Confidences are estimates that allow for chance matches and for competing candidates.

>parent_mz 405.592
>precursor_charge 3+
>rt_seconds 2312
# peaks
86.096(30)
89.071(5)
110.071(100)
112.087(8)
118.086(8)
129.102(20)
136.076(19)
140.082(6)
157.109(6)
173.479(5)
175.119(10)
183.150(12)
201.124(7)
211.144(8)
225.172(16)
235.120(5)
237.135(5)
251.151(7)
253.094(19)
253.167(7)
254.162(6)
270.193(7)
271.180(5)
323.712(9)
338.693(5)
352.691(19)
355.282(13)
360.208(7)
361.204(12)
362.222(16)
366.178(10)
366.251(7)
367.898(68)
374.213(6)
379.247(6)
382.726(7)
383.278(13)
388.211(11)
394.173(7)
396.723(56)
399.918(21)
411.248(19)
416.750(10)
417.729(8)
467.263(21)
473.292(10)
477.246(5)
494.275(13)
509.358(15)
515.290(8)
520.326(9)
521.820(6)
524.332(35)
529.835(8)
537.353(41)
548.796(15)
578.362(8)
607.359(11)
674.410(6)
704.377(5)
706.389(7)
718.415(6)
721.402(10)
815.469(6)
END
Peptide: RLLPGHPRRL
Chance of being right: 0.99
Elemental formula: C54H95N21O11
Calculated mass: 1213.7520 Da
Bonds covered: 5 of 9
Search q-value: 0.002
Protein match: Structural maintenance of chromosomes flexible hinge domain-containing protein 1 (SMCHD1, A6NHR9)
Location: 921-930
Protein's organism: Homo sapiens
Order not shown by the fragments: P4-G5, P7-L10
Matched peaks: [(86.096, "imm(L/I)"), (110.071, "imm(H)"), (112.087, "imm(R-NH3)"), (253.167, "b2-NH3"), (270.193, "b2"), (271.180, "y4++"), (355.282, "a3"), (366.251, "b3-NH3"), (383.278, "b3"), (399.918, "prec-NH3+++"), (416.750, "y7++"), (473.292, "y8++"), (509.358, "a5"), (520.326, "b5-NH3"), (524.332, "y4-NH3"), (529.835, "y9++"), (537.353, "b5"), (674.410, "b6"), (718.415, "y6-NH3"), (815.469, "y7-NH3")]

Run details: This sample is of Homo sapiens origin. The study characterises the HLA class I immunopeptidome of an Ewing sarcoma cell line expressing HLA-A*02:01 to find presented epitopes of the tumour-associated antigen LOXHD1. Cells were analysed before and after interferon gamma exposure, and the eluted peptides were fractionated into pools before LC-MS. Recorded for this sample: run type: fraction series; strain: SK-N-MC expressing HLA-A*02:01; material: cells; health: Ewing sarcoma; treatment: interferon gamma; dose: 100 IU/mL; time: 24 h; extract: HLA class I peptides (bb7.2 immunoprecipitation); fraction: 6. Peptides analyzed as is, no protease digest. Fragmentation was carried out by HCD, with Orbitrap Fusion as the instrument.